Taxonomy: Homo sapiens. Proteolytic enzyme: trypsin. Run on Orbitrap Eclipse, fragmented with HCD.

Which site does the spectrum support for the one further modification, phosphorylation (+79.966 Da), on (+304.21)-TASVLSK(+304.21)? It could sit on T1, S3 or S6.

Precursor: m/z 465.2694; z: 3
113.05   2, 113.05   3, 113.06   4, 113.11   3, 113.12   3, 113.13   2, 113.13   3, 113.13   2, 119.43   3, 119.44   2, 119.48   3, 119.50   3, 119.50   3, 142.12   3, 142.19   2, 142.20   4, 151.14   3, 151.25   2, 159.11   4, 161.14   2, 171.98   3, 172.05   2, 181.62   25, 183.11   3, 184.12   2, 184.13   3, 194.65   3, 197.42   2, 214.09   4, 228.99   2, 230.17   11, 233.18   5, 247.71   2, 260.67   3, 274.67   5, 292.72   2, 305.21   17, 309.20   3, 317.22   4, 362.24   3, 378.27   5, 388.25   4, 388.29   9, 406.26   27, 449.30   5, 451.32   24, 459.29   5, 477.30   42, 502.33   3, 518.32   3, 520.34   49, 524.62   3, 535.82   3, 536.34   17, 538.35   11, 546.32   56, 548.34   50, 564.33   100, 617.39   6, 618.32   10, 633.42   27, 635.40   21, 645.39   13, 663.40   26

Modification at S6 explains b3 at 564.33, y2 at 618.32 and b4 at 663.40; modification at S3 does not. The assignment to S6 agrees with b1 at 406.26, b2 at 477.30 and b3 at 564.33, while the assignment to T1 does not. Modification site S6, peptide (+304.21)-TASVLS(+79.97)K(+304.21).

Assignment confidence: 99%
Ions assigned:
y2-H3PO4++: 260.67
tag ion: 305.21
y3-H3PO4++: 317.22
a1: 378.27
b1: 406.26
a2: 449.30
y1: 451.32
b2-H2O: 459.29
b2: 477.30
y2-H3PO4: 520.34
a3: 536.34
b3-H2O: 546.32
b3: 564.33
y2: 618.32
y3-H3PO4: 633.42
a4: 635.40
b4-H2O: 645.39
b4: 663.40